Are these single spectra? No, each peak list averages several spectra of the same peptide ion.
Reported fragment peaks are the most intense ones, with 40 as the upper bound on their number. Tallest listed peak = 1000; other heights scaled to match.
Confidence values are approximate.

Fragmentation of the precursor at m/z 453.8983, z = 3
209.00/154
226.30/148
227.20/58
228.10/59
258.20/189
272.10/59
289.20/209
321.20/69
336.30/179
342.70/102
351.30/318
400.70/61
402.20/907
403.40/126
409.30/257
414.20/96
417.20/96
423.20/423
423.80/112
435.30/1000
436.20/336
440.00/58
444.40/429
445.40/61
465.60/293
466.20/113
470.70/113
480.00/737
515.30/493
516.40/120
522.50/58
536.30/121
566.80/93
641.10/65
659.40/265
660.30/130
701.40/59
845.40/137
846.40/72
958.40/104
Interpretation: GYHETAWLINR
Probability correct: 90%
Alternative assignments: none found
Chemical formula: C62H90N18O17; Share of listed intensity explained: 68%
Ion assignments: y2+ 289.20; y3+ 402.20; y4+ 515.30; y4++ 258.20; y5+ 701.40; y5++ 351.30; y10+++ 435.30; b6+ 659.40; b7+ 845.40; b7++ 423.20; b8+ 958.40; b8++ 480.00; b9++ 536.30; y2-NH3+ 272.10; b6-H2O++ 321.20; b7-H2O++ 414.20; b8-H2O++ 470.70; y3+ 13C 403.40; y4+ 13C 516.40; b6+ 13C 660.30; b7+ 13C 846.40

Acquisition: The sample material stems from Schizosaccharomyces pombe. Dissociation method: CID. MS2 resolution: low (0.5 m/z tolerance).